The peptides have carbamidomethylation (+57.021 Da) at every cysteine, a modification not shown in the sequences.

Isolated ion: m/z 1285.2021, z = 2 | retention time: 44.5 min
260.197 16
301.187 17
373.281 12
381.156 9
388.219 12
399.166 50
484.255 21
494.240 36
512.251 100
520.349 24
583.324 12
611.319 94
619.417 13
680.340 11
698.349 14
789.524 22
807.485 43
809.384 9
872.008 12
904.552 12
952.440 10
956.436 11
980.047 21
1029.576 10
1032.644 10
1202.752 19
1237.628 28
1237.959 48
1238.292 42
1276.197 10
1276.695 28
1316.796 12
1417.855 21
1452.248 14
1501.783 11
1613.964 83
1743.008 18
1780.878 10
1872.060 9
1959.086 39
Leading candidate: (-17.03)-QWTLVSEEPVTNGLKDGIVFLLK
Certainty: 99%
Modifications: cyclisation to pyroglutamate on the N-terminus | Molecular formula: C120H189N27O35 | Monoisotopic mass: 2568.3839 Da | Intensity explained: 80% | Bonds covered: 15 of 22 | Protein match: Vang-like protein 2 (VANGL2, Q9ULK5) | Protein positions: 459-481 | Observed mass: 2568.390 Da
Ions assigned: y(2) (260.20) | y(3) (373.28) | b(3)-H2O (381.16) | b(3) (399.17) | a(4) (484.26) | b(4)-H2O (494.24) | b(4) (512.25) | y(4) (520.35) | a(5) (583.32) | b(5) (611.32) | y(5) (619.42) | b(6)-H2O (680.34) | b(6) (698.35) | y(7) (789.52) | y(15)++ (807.49) | b(7)-H2O (809.38) | y(16)++ (872.01) | y(8) (904.55) | b(8) (956.44) | y(18)++ (980.05) | y(19)++ (1029.58) | y(9) (1032.64) | y(11) (1202.75) | prec-H2O++ (1276.20) | prec-NH3++ (1276.70) | y(12) (1316.80) | y(15) (1613.96) | y(16) (1743.01) | b(16) (1780.88) | y(17) (1872.06) | y(18) (1959.09)

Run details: Sample source (organism): Homo sapiens. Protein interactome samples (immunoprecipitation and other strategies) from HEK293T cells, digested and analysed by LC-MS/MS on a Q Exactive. Recorded for this sample: strain: HEK293T; material: cells; treatment: control immunoprecipitation. For digestion, trypsin was used. Fragment ions were generated by HCD.